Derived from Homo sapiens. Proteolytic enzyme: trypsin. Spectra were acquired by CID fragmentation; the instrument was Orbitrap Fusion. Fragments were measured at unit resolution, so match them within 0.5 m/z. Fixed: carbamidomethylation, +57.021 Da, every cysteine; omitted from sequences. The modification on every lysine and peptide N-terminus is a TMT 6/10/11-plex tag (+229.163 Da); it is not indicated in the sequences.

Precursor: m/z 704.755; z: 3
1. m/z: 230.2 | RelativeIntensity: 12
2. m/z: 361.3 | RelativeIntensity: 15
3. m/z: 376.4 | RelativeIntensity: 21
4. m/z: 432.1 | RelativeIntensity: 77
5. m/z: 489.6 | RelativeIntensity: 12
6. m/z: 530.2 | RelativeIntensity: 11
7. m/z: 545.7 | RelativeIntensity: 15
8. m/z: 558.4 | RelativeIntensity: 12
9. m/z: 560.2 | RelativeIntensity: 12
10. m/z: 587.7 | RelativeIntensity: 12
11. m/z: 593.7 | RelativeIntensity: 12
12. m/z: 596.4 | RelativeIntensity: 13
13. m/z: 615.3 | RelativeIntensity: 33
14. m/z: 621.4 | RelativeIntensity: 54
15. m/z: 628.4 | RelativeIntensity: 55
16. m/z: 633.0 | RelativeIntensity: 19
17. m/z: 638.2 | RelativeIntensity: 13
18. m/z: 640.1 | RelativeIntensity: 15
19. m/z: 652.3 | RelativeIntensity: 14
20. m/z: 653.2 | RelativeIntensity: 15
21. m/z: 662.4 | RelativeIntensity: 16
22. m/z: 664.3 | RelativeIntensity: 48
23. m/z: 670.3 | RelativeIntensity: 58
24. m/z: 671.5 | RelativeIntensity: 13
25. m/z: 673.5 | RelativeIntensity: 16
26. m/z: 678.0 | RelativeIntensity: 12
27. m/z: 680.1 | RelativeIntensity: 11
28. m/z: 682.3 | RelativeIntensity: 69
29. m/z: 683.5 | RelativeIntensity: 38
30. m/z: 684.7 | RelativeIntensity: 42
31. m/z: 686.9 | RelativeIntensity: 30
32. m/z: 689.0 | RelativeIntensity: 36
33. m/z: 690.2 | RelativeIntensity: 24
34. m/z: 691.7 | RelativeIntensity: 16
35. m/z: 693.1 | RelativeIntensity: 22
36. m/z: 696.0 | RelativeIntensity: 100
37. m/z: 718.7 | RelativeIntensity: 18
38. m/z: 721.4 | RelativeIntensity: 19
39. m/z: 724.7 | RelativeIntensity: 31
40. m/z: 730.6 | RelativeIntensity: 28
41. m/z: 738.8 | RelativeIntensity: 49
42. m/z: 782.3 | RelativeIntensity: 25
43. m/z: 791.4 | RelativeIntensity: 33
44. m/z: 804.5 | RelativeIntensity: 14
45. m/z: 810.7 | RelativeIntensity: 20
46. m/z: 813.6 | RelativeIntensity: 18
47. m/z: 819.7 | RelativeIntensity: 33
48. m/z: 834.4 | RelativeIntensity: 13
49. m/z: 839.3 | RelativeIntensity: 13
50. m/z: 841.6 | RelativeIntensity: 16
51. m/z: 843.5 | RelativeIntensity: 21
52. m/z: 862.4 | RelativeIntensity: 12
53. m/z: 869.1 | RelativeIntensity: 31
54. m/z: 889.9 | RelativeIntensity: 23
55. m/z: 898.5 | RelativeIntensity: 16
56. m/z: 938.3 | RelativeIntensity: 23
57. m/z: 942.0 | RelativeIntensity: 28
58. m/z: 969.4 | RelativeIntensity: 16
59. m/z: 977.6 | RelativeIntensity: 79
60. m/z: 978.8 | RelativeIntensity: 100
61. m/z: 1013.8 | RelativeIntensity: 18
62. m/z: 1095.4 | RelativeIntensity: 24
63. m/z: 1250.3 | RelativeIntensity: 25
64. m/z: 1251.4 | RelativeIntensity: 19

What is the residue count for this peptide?
Length: 13 residues.

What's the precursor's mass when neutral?
Evaluating 3 × (m/z − 1.00728) gives 2111.243 Da.

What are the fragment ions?
376.4 (y1 +K) | 862.4 (y3 +KE) | 432.1 (y3^2+) | 977.6 (y4 +D) | 489.6 (y4^2+) | 596.4 (y6^2+ +TL) | 640.1 (y7^2+ +S) | 813.6 (y10^2+ +AYI) | 898.5 (y12^2+ +LG) | 558.4 (b4) | 721.4 (b5 +Y) | 834.4 (b6 +I) | 869.1 (b12^2+) | 804.5 (b11^2+ or y10-H2O^2+)

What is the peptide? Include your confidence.
SLGAYISTLDKEK
Est. probability: 0.99

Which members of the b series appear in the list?
b4, b5, b6 and b12.